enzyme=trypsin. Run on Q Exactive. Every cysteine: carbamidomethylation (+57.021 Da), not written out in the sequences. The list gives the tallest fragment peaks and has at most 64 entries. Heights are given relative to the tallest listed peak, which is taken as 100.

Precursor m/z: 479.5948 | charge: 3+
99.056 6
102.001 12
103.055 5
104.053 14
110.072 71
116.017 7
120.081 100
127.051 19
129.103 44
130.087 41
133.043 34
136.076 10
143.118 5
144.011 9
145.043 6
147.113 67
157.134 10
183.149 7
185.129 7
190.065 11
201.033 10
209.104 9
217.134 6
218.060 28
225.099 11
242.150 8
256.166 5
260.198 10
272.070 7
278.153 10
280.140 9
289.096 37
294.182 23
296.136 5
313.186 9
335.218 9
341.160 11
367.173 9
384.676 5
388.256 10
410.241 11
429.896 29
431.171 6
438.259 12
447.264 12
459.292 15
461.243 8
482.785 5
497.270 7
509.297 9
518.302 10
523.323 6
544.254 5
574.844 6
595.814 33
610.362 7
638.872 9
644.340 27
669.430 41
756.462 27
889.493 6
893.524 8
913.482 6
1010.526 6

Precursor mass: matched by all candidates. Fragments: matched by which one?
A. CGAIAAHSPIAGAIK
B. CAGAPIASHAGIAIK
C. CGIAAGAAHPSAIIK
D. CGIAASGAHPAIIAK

Candidate A. A count of matched b and y ions gives 19 for A, 5 for B, 7 for C and 6 for D.

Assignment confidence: 99%
Peaks accounted for: 110.07 is imm H, 129.10 is y1-H2O, 130.09 is y1-NH3, 133.04 is a1, 147.11 is y1, 157.13 is AI-CO internal, 185.13 is AI internal, 190.07 is a2, 209.10 is AH internal, 218.06 is b2, 225.10 is HS internal, 242.15 is GAI internal, 256.17 is AIA internal, 260.20 is y2, 280.14 is AAH internal, 289.10 is b3, 296.14 is AHS internal, 313.19 is GAIA internal, 335.22 is y7^2+, 341.16 is b7^2+, 367.17 is AAHS internal, 384.68 is b8^2+, 388.26 is y4, 410.24 is PIAGA internal, 438.26 is y9-H2O^2+, 447.26 is y9^2+, 459.29 is y5, 482.79 is y10^2+, 509.30 is y11-H2O^2+, 518.30 is y11^2+, 523.32 is PIAGAI internal, 544.25 is b6, 574.84 is y12^2+, 610.36 is y13^2+, 638.87 is y14^2+, 669.43 is y7, 756.46 is y8, 893.52 is y9